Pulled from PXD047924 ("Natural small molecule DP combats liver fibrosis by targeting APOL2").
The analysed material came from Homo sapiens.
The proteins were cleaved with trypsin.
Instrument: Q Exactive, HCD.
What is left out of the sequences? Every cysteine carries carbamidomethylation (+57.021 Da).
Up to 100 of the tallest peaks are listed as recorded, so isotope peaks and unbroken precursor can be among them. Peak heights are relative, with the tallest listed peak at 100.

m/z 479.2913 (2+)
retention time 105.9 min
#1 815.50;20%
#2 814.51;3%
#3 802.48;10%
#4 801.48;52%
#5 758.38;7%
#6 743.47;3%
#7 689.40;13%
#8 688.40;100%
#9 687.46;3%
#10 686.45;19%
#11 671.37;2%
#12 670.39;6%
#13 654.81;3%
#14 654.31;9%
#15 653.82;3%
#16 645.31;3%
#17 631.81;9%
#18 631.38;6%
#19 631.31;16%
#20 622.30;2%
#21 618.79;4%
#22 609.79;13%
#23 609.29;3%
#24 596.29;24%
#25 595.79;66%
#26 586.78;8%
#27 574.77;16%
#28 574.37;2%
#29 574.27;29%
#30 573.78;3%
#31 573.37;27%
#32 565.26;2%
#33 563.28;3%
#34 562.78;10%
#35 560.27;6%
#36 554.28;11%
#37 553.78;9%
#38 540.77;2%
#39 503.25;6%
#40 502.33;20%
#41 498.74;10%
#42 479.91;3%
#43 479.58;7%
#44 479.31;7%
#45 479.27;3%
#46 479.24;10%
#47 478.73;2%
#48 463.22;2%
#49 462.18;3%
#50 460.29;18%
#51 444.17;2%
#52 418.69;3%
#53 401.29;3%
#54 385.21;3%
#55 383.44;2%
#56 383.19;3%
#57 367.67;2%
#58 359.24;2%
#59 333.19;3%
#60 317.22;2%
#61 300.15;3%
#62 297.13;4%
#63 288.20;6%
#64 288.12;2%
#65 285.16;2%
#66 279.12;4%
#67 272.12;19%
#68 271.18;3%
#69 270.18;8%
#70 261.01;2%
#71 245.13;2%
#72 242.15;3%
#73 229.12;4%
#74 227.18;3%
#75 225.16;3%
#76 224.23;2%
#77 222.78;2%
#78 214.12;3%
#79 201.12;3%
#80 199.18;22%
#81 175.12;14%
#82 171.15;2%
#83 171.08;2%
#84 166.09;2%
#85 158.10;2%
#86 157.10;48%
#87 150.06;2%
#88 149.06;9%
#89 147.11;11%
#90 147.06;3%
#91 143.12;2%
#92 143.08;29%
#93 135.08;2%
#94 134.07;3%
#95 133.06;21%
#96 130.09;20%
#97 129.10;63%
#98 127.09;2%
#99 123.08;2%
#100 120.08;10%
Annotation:
175.12,y1
288.20,y2
359.24,y3
460.29,y4
573.37,y5
686.45,y6
815.50,y7
143.08,b1
272.12,b2
385.21,b3
271.18,y2-NH3
574.37,y5 M+1
687.46,y6 M+1
Likeliest peptide: [+43.0058]-VEILTALR [90%]
Modified residues: carbamylation on the N-terminus
Backbone bonds with an ion: 7 of 7
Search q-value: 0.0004
Source protein: Protein LZIC (LZIC, Q8WZA0)
Organism: Homo sapiens
Residues the ladder does not order: none